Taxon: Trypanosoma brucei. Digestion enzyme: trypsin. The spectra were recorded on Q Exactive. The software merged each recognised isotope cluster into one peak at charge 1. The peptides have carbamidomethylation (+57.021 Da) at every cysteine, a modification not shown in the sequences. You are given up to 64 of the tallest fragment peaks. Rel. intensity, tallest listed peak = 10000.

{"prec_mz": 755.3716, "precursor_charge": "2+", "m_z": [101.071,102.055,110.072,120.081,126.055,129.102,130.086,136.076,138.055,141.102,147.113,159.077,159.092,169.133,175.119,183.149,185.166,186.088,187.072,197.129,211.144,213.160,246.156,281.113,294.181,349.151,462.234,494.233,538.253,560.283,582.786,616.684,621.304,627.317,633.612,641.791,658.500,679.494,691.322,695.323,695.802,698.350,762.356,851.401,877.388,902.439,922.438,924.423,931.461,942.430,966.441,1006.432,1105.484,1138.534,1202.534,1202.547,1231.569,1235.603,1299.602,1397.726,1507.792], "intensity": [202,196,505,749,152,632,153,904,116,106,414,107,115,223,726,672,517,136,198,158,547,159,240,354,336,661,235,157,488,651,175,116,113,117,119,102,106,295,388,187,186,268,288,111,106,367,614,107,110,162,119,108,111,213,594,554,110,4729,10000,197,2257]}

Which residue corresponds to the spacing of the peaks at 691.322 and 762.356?
The gap equals 71.034 and corresponds to alanine (A), which has a residue mass of 71.037.

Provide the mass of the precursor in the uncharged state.
First m/z − 1.00728, then × 2: 1508.729 Da.

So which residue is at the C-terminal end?
R (arginine).

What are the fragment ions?
175.119 y1, 246.156 y2, 691.322 y6, 762.356 y7, 877.388 y8, 1006.432 y9, 1105.484 y10, 1202.547 y11, 1299.602 y12, 211.144 b2, 942.430 y9-64, 1235.603 y12-64, 641.791 y12-17^2+, 183.149 a2, 159.077 DA-28 internal, 169.133 PV-28 internal, 187.072 DA internal, 197.129 PV internal, 294.181 PPV internal, 538.253 PPVED internal, 102.055 E immonium

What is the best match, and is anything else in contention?
PLPPVEDAPNSM[+15.9949]AR
Probability correct: 0.99
Also possible: none close

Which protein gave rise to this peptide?
Trichohyalin-plectin-homology domain-containing protein (Tb11.01.2800, Q383H7), residues 2 to 15.

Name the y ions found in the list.
y1, y2, y6, y7, y8, y9, y10, y11 and y12.

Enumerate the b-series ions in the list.
b2.